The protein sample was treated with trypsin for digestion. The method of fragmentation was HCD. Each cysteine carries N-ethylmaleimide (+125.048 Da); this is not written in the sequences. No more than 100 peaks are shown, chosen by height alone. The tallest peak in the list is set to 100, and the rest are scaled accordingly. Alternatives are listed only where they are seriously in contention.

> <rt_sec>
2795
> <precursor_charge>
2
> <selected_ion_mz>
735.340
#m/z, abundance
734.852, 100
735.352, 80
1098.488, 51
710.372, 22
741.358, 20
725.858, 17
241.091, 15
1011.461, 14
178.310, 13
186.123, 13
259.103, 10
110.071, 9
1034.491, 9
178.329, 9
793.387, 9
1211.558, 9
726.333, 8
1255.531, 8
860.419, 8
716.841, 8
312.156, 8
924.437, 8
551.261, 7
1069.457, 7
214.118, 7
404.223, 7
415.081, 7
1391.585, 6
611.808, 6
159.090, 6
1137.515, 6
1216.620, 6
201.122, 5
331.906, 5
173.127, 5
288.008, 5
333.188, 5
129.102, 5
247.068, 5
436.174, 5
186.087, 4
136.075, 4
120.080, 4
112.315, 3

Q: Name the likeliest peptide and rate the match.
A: GNSISSMELM(+15.99)ASRA
Match confidence: very strong

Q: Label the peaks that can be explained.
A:
b3-18	241.091
b3	259.103
y3	333.188
y4	404.223
y5	551.261
prec-18^2+	726.333
y7	793.387
y8	924.437
y9	1011.461
y10-64	1034.491
y10	1098.488